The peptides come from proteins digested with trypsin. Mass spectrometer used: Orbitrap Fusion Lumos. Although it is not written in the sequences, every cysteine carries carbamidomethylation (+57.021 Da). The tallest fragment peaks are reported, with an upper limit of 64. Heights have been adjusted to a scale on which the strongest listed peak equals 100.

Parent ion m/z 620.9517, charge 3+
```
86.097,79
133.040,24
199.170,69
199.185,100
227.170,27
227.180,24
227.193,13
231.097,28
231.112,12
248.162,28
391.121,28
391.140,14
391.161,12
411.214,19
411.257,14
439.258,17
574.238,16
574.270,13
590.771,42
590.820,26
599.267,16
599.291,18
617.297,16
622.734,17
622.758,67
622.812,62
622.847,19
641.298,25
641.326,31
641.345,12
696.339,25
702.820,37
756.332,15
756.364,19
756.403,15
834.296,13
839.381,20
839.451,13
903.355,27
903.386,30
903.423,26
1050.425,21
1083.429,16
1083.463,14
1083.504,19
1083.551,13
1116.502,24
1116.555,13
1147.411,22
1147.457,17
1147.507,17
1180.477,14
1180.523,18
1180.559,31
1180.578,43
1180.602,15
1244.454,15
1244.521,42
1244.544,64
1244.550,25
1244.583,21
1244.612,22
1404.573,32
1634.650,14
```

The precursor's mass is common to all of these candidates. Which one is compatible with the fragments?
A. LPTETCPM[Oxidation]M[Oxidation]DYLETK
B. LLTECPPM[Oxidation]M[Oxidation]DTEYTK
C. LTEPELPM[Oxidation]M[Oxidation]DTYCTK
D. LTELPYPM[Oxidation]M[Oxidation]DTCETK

Answer B: LLTECPPM[Oxidation]M[Oxidation]DTEYTK.

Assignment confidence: 0.99
Assigned peaks:
- immonium L/I, 86.097
- immonium C(cam), 133.040
- a2+, 199.185
- b2+, 227.180
- y2+, 248.162
- y3+, 411.214
- b4-H2O+, 439.258
- y9++, 574.238
- y10-CH4SO++, 590.771
- b5-H2O+, 599.291
- b5+, 617.297
- y10++, 622.758
- y5+, 641.326
- b6-H2O+, 696.339
- y6+, 756.332
- y7-CH4SO+, 839.381
- y7+, 903.386
- y8+, 1050.425
- y9-CH4SO+, 1083.463
- y9+, 1147.457
- y10-CH4SO+, 1180.523
- y10+, 1244.521
- y11+, 1404.573
- y13+, 1634.650